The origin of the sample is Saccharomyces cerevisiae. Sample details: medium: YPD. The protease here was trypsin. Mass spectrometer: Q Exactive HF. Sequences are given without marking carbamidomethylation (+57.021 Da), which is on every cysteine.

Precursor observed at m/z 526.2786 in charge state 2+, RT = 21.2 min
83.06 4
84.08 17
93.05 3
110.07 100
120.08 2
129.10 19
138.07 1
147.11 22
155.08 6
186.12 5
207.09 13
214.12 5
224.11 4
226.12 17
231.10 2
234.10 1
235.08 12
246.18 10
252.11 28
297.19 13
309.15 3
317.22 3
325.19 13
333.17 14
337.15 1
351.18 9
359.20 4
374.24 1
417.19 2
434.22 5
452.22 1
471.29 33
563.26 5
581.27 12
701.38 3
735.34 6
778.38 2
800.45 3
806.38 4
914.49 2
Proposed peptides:
#1 HNVTEPGAVK (secure)
Modifications: none
Molecular formula: C45H74N14O15
Calculated monoisotopic mass: 1050.5458 Da
Precursor mass error: -3.0 ppm
Matched intensity: 89%
Cleavages seen: 9 of 9
From protein: T-complex protein 1 subunit theta (CCT8, P47079)
Location: 482-491
Neutral mass: 1050.543 Da
Annotation: 84.08 Imm-K-NH3 | 110.07 Imm-H | 129.10 y1-H2O | 147.11 y1 | 155.08 int. PG | 186.12 int. NV-CO | 214.12 int. NV | 224.11 a2 | 226.12 int. PGA | 231.10 int. TE | 234.10 b2-H2O | 235.08 b2-NH3 | 246.18 y2 | 252.11 b2 | 317.22 y3 | 325.19 int. PGAV | 333.17 b3-H2O | 351.18 b3 | 374.24 y4 | 434.22 b4-H2O | 452.22 b4 | 471.29 y5 | 563.26 b5-H2O | 581.27 b5 | 701.38 y7 | 735.34 b7 | 778.38 a8 | 800.45 y8 | 806.38 b8 | 914.49 y9